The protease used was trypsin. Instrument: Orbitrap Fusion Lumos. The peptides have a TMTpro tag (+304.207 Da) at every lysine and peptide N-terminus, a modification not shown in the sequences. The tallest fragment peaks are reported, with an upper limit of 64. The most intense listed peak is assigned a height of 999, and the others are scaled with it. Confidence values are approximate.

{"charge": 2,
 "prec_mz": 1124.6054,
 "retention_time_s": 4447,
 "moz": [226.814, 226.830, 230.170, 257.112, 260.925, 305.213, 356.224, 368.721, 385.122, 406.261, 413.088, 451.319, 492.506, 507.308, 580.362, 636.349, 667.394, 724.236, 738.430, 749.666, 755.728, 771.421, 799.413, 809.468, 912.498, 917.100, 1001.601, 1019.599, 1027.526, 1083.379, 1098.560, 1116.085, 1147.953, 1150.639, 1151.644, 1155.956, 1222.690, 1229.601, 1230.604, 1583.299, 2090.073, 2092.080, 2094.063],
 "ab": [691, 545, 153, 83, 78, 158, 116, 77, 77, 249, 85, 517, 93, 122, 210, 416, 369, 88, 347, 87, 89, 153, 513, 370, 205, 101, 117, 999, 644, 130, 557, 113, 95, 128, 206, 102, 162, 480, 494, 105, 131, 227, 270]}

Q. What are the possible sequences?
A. TTEYIDAMPIAASEK
P(correct): 99%

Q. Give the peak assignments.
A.
- cleaved tag, 305.21
- b1, 406.26
- y1, 451.32
- b2, 507.31
- y2, 580.36
- b3, 636.35
- y3, 667.39
- y4, 738.43
- a4, 771.42
- b4, 799.41
- y5, 809.47
- b5, 912.50
- y7-H2O, 1001.60
- y7, 1019.60
- b6, 1027.53
- b7, 1098.56
- parent-NH3++, 1116.09
- y8, 1150.64
- b8, 1229.60
- b8 isotope, 1230.60

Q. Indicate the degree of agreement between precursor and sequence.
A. We calculate m/z 1124.6050, so the error is +0.4 ppm.

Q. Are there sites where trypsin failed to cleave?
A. No site was missed.

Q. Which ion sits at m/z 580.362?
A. m/z 580.362 is due to y2, that is, the last 2 residues (EK), charge 1+.

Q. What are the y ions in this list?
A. y1, y2, y3, y4, y5, y7 and y8.